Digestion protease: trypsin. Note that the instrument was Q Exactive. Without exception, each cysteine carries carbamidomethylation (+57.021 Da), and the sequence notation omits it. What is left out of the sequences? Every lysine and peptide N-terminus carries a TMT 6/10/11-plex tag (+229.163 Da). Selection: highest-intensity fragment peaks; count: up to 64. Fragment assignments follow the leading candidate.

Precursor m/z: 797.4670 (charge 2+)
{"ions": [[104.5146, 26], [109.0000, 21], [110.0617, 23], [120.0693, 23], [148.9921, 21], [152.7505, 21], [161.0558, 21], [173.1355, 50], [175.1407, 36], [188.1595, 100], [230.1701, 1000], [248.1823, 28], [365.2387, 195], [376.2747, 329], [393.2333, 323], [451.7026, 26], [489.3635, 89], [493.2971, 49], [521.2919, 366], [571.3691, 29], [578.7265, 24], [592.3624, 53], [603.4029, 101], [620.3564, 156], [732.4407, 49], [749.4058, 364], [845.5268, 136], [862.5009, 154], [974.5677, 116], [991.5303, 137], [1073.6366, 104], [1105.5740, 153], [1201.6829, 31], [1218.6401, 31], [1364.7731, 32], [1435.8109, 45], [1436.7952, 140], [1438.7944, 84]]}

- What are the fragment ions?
  376.2747: y1
489.3635: y2
603.4029: y3
732.4407: y4
845.5268: y5
974.5677: y6
1073.6366: y7
1201.6829: y8
393.2333: b1
521.2919: b2
620.3564: b3
749.4058: b4
862.5009: b5
991.5303: b6
1105.5740: b7
1218.6401: b8
365.2387: a1
493.2971: a2
592.3624: a3
230.1701: tag ion

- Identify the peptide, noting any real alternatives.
  #1 YQVELENLK, probability 99%

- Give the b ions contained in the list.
  b1, b2, b3, b4, b5, b6, b7 and b8.

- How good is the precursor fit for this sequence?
  theoretical_mz=797.4663; error=+0.9 ppm.